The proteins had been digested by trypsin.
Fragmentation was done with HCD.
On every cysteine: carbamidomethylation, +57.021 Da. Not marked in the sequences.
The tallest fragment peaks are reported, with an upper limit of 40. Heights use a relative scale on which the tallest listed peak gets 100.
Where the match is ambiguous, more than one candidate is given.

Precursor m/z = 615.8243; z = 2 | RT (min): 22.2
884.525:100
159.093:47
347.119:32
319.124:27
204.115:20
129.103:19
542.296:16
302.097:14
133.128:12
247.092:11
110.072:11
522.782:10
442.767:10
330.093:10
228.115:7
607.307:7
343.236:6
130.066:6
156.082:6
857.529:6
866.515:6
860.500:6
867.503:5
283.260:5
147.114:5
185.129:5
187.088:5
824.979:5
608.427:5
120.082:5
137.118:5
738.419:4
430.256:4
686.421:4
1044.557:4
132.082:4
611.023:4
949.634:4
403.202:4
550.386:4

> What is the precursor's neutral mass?
The expression (m/z − 1.00728) × 2 evaluates to 1229.634 Da.

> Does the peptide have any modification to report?
Negative.

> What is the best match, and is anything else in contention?
WCPTTNKPVK
Est. probability: 99%
Could also be: n/a

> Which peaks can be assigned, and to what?
m/z 129.10: y1-18
m/z 147.11: y1
m/z 159.09: Imm-W
m/z 319.12: a2
m/z 343.24: y3
m/z 347.12: b2
m/z 442.77: y8^2+
m/z 522.78: y9^2+
m/z 542.30: int PTTNK
m/z 607.31: prec-17^2+
m/z 686.42: y6
m/z 866.52: y8-18
m/z 867.50: y8-17
m/z 884.53: y8
m/z 1044.56: y9

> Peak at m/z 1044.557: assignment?
For m/z 1044.557, the assignment is y9: the last 9 residues (CPTTNKPVK), charge 1+.